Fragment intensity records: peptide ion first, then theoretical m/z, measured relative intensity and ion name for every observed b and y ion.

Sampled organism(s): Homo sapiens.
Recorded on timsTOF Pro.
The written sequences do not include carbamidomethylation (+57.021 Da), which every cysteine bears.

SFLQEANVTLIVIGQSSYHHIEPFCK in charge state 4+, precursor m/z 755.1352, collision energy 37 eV
BEGIN PEAKS
{348.1918, 0.791} b3
{476.2504, 0.564} b4
{551.2646, 1.000} y4
{605.2930, 0.387} b5
{702.8219, 0.629} y11(2+)
{790.3730, 0.161} b7
{793.3913, 0.967} y6
{795.3619, 0.210} y13(2+)
{851.9039, 0.742} y14(2+)
{889.4414, 0.903} b8
{901.4382, 0.564} y15(2+)
{930.4502, 0.742} y7
{957.9802, 0.984} y16(2+)
{1014.5222, 0.226} y17(2+)
{1067.5092, 0.419} y8
END PEAKS

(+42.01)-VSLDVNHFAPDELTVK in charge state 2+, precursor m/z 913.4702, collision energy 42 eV
BEGIN PEAKS
{342.2024, 0.763} b3
{347.2289, 1.000} y3
{457.2293, 0.763} b4
{460.3130, 0.825} y4
{556.2977, 0.587} b5
{589.3555, 0.737} y5
{670.3406, 0.363} b6
{801.4352, 0.837} y7
{807.3995, 0.900} b7
{872.4724, 0.862} y8
{954.4680, 0.262} b8
{1019.5408, 0.125} y9
{1025.5051, 0.137} b9
{1156.5997, 0.363} y10
{1479.7114, 0.363} b13
{1484.7380, 0.488} y13
{1580.7592, 0.363} b14
END PEAKS

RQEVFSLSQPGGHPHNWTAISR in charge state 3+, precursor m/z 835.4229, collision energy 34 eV
BEGIN PEAKS
{375.2350, 0.688} y3
{424.2247, 0.740} y7(2+)
{513.2780, 0.974} b4
{541.2805, 0.428} y9(2+)
{547.3198, 0.130} y5
{660.3464, 0.130} b5
{666.8314, 0.727} y12(2+)
{712.3575, 0.714} b13(2+)
{715.3578, 0.597} y13(2+)
{733.3992, 0.130} y6
{829.4133, 0.493} b15(2+)
{847.4421, 0.130} y7
{860.4625, 1.000} b7
{947.4945, 0.545} b8
{979.4744, 0.662} b17(2+)
{984.5010, 0.143} y8
{996.4954, 0.468} y18(2+)
{1075.5531, 0.299} b9
{1081.5537, 0.480} y9
END PEAKS

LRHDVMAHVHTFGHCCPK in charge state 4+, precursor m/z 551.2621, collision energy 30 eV
BEGIN PEAKS
{244.1656, 0.265} y2
{261.6428, 0.934} b4(2+)
{311.1770, 0.311} b5(2+)
{351.1465, 0.517} y5(2+)
{376.6972, 0.477} b6(2+)
{379.6573, 0.596} y6(2+)
{404.1962, 0.146} y3
{407.2514, 0.219} b3
{412.2158, 0.377} b7(2+)
{453.1915, 0.225} y7(2+)
{480.7452, 0.490} b8(2+)
{503.7153, 0.245} y8(2+)
{522.2783, 0.510} b4
{530.2795, 1.000} b9(2+)
{564.2269, 0.470} y4
{572.2448, 0.616} y9(2+)
{598.8089, 0.331} b10(2+)
{621.3467, 0.503} b5
{621.7790, 0.205} y10(2+)
{649.3328, 0.278} b11(2+)
{690.3084, 0.576} y11(2+)
{701.2858, 0.258} y5
{725.8270, 0.159} y12(2+)
{751.3777, 0.199} b13(2+)
{752.3872, 0.318} b6
{758.3073, 0.073} y6
{791.3472, 0.252} y13(2+)
{823.4243, 0.411} b7
{905.3757, 0.285} y7
{960.4832, 0.252} b8
{1006.4233, 0.146} y8
{1059.5516, 0.066} b9
{1143.4823, 0.066} y9
END PEAKS

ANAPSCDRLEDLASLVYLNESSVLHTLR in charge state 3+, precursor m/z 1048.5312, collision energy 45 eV
BEGIN PEAKS
{257.1244, 0.479} b3
{389.2507, 0.633} y3
{413.2507, 0.102} y7(2+)
{456.7667, 0.235} y8(2+)
{521.2880, 0.235} y9(2+)
{526.3096, 0.531} y4
{601.2399, 0.510} b6
{634.8515, 0.521} y11(2+)
{639.3937, 0.214} y5
{707.3250, 0.500} b13(2+)
{716.2668, 0.296} b7
{716.3832, 0.102} y12(2+)
{738.4621, 0.224} y6
{750.8410, 0.684} b14(2+)
{807.3831, 0.316} b15(2+)
{825.4941, 0.224} y7
{856.9172, 1.000} b16(2+)
{901.4940, 0.755} y16(2+)
{912.5261, 0.561} y8
{994.9910, 0.214} b18(2+)
{1041.5687, 0.102} y9
{1052.0125, 0.102} b19(2+)
{1114.4946, 0.255} b10
{1155.6117, 0.408} y10
{1229.5215, 0.469} b11
{1268.6957, 0.296} y11
{1500.6747, 0.337} b14
END PEAKS